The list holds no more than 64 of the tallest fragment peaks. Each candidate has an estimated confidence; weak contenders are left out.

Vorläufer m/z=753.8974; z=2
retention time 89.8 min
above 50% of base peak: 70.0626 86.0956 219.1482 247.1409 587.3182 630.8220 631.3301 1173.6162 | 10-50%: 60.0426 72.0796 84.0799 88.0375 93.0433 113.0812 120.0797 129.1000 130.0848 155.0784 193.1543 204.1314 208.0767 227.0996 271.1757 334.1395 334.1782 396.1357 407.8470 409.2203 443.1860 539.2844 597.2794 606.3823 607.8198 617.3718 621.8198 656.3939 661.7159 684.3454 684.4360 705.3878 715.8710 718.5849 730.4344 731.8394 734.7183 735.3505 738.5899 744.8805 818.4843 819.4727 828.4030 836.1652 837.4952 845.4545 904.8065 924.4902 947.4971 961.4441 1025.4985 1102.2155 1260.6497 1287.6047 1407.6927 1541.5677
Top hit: VFSPEEISAMVLGK
Certainty: highly likely
Other contenders: none
Monoisotopic mass: 1505.7800 Da; Precursor error: +0.2 ppm; Backbone bonds with an ion: 6 of 13; From protein: Luminal-binding protein 5 (L484_002884, W9S6W7); Neutral mass: 1505.780 Da; Order taken from the database: P4-E6, S8-L12, G13-K14
Ion assignments: [(204.1314, "y2 +GK"), (705.3878, "y7"), (818.4843, "y8 +I"), (1173.6162, "y11 +PEE"), (587.3182, "y11(2+)"), (1260.6497, "y12 +S"), (630.8220, "y12(2+)"), (1407.6927, "y13 +F"), (247.1409, "b2 +VF"), (334.1782, "b3 +S"), (129.1000, "y1-H2O"), (130.0848, "y1-NH3"), (621.8198, "y12-H2O(2+)"), (219.1482, "a2"), (744.8805, "parent-H2O(2+)"), (227.0996, "int PE"), (70.0626, "imm. P"), (72.0796, "imm. V"), (84.0799, "imm. K-NH3"), (86.0956, "imm. L/I"), (120.0797, "imm. F")]

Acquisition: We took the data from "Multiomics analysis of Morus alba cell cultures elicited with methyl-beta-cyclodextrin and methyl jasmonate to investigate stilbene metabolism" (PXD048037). Sample: Morus alba. Conditions of this sample: material: suspension culture cells; extract: total protein, phenol extraction, tryptic digest; time: 24 h. Proteolysis: trypsin. Fragmentation by CID; spectra measured on 6550 iFunnel Q-TOF LC/MS.